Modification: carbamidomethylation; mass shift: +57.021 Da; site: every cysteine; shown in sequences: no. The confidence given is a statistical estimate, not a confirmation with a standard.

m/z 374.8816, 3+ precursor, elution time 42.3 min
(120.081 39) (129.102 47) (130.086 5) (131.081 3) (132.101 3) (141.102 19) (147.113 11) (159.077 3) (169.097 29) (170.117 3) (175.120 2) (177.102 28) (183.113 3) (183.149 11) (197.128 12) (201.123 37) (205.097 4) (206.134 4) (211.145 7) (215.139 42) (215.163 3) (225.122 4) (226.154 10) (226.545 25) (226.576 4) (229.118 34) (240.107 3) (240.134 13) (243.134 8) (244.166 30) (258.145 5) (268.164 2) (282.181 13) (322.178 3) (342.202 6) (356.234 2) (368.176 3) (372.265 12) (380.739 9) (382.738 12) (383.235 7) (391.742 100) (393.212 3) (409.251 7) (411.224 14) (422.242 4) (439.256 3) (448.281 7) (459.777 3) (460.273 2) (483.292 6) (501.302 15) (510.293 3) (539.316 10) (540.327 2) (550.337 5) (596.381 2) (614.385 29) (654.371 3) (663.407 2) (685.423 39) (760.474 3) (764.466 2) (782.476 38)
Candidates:
* GFTGPIKFQK (secure, 99%)
Molecular formula: C54H83N13O13
Mass error: -0.3 ppm
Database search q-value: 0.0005
Protein match: NADH:ubiquinone oxidoreductase, subunit RnfD (Ferpe_0907, H9UBX5)
Species: Fervidobacterium pennivorans
Measured neutral mass: 1121.623 Da
Order not fixed by the main ion series: G1-F2, P5-I6, F8-Q9
Fragment ions:
mz,ion
147.113,y1 +K
422.242,y3 +FQ
550.337,y4 +K
760.474,y6 +PI
380.739,y6 2+
409.251,y7 2+ +G
459.777,y8 2+ +T
205.097,b2 +GF
129.102,y1-H2O
130.086,y1-NH3
258.145,y2-NH3
342.202,b7-H2O 2+
177.102,a2
120.081,imm F
Likely interfering peptide: VELPALEKPK/3 at m/z 375.23, with b2 229.118, y2 244.166, b4 439.256, y4 501.302, b5 510.293, y5 614.385, y6 685.423, y7 782.476

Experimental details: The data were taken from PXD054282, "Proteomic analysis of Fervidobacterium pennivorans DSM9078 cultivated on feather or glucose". In terms of species, the sample is from Fervidobacterium pennivorans DSM 9078. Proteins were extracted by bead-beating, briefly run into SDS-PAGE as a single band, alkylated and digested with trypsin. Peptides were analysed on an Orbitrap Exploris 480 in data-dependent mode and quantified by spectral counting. Sample details: strain: DSM 9078; genome: CP003260. Proteins were proteolysed with trypsin. The instrument used was Orbitrap Exploris 480.